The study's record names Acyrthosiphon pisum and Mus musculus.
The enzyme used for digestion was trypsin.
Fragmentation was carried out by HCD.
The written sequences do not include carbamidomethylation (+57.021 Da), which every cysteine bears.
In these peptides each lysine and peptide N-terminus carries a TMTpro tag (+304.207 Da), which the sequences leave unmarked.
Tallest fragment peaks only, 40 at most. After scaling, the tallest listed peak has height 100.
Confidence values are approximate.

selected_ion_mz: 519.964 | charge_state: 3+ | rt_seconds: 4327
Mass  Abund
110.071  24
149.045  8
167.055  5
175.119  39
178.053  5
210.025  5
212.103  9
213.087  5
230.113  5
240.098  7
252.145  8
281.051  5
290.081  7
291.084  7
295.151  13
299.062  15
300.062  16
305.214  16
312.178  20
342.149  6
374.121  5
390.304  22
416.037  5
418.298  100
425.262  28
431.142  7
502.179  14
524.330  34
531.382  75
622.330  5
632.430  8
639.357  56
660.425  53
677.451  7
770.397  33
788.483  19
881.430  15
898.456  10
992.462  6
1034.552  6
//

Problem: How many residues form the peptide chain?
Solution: 10 residues long.

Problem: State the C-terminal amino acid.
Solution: Arginine, R.

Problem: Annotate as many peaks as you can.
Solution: 418.298 is b1, 531.382 is b2, 639.357 is y5, 660.425 is b3, 175.119 is y1, 524.330 is y4, 770.397 is y6, 425.262 is y3, 110.071 is imm(H), 390.304 is a1, 312.178 is y2, 788.483 is b4, 305.214 is cleaved tag, 881.430 is y7-NH3, 295.151 is y2-NH3, 898.456 is y7, 632.430 is a3, 1034.552 is b6, 622.330 is y5-NH3

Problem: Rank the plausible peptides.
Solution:
  ILEQMDVIHR - 0.99